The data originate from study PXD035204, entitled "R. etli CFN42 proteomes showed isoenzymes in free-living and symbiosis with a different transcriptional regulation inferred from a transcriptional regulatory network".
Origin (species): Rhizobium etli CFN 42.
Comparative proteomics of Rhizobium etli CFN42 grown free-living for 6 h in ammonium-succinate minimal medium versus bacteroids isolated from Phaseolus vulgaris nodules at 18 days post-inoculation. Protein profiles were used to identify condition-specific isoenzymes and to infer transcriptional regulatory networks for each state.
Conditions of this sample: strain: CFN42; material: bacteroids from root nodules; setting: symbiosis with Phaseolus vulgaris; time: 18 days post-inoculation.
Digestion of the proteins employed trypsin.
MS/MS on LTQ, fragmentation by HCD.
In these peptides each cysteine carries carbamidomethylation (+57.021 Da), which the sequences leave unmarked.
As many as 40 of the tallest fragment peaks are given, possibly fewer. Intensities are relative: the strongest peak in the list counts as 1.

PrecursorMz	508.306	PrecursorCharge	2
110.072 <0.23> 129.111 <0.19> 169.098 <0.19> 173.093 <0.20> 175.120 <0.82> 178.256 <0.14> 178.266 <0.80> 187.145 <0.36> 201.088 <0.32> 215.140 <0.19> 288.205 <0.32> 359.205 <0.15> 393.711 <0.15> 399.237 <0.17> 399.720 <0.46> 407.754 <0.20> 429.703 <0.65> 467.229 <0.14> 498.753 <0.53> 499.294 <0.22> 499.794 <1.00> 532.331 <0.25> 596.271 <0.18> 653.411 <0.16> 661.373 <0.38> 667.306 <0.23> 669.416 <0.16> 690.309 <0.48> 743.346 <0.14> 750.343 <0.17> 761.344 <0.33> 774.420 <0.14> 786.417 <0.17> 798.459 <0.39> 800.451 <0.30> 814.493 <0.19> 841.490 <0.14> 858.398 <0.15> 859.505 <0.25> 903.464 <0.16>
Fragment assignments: 175.120 y1, 859.505 y8, 653.411 b6, 841.490 b8, 499.294 p-H2O²⁺, 499.794 p-NH3²⁺
Possible sequences:
1. RLNGVISTR - highly likely, 90%
Explained intensity: 22% | Backbone bonds with an ion: 3 of 8 | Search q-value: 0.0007 | Source protein: Peptide methionine sulfoxide reductase MsrA (msrAb, Q2K237) | Order taken from the database: L2-I6, S7-T8